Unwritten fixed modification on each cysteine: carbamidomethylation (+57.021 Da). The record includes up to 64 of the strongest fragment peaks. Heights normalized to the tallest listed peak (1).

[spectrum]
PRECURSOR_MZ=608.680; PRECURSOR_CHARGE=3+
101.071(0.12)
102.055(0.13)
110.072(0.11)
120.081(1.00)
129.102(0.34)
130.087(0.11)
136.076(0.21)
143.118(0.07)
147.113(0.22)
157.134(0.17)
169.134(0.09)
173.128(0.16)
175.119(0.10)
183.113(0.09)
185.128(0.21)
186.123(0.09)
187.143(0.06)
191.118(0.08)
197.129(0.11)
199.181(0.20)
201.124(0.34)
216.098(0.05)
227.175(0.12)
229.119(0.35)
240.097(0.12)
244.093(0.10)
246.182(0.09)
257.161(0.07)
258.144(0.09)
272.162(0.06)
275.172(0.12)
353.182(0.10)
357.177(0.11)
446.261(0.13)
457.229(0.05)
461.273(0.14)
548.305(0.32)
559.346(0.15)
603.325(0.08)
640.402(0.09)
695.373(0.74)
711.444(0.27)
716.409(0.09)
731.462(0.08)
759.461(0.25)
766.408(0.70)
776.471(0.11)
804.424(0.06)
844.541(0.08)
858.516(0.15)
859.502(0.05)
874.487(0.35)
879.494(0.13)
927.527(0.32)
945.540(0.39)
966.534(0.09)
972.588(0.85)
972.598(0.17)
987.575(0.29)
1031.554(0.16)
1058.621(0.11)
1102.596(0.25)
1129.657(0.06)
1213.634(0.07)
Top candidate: KLVGLEAFSLAFSSVQK (high)
Mods: none
Molecular formula: C85H138N20O24
Calculated mass: 1823.0193 Da
Protein's organism: Gallus gallus
Neutral mass: 1823.018 Da
Peak assignments: 147.113 = y1, 275.172 = y2, 461.273 = y4, 548.305 = y5, 695.373 = y6, 766.408 = y7, 879.494 = y8, 966.534 = y9, 640.402 = b6, 711.444 = b7, 858.516 = b8, 945.540 = b9, 1058.621 = b10, 1129.657 = b11, 129.102 = y1-H2O, 130.087 = y1-NH3, 257.161 = y2-H2O, 258.144 = y2-NH3, 927.527 = b9-H2O, 157.134 = internal LA-CO, 173.128 = internal SL-CO, 183.113 = internal SL-H2O, 185.128 = internal LA, 201.124 = internal SL, 272.162 = internal SLA, 101.071 = immonium Q, 102.055 = immonium E, 120.081 = immonium F

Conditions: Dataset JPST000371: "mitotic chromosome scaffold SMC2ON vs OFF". The biological material was derived from Gallus gallus. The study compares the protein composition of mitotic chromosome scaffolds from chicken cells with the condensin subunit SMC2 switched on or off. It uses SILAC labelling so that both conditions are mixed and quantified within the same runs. Sample conditions: material: mitotic chromosome scaffold; silac mix: SMC2 on versus SMC2 off. Digestion protease: trypsin. The peptides were measured on LTQ Orbitrap Velos.